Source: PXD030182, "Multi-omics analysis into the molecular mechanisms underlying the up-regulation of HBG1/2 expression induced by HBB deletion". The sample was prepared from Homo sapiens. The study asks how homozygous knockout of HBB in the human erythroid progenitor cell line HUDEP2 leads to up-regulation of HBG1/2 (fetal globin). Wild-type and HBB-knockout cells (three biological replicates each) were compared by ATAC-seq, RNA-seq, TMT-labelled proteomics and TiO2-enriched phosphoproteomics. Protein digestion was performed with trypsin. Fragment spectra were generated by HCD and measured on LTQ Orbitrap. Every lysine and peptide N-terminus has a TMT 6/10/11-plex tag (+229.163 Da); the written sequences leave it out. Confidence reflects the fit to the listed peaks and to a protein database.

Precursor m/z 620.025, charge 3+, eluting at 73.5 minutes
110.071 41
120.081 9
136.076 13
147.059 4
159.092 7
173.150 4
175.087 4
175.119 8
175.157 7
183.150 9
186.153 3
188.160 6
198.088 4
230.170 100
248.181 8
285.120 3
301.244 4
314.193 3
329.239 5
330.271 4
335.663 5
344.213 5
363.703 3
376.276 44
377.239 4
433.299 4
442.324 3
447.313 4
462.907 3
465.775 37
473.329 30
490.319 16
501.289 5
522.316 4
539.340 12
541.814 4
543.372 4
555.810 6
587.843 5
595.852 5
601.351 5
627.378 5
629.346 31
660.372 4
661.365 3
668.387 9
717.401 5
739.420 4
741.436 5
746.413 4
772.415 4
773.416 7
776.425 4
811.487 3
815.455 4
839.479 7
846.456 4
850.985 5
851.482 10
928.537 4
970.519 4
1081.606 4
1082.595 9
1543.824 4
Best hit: NKNDLFEYK
Estimated confidence: 0.98
Share of listed intensity explained: 42%; Bonds covered: 6 of 8; From protein: Leucine-zipper-like transcriptional regulator 1 (LZTR1, Q8N653); Protein positions: 148-156; Precursor neutral mass: 1857.053 Da
What each peak is: 376.28 (y1), 539.34 (y2), 668.39 (y3), 815.46 (y4), 928.54 (y5), 344.21 (b1), 465.78 (b4^2+), 522.32 (b5^2+), 595.85 (b6^2+), 660.37 (b7^2+), 120.08 (imm F), 136.08 (imm Y), 230.17 (intact tag)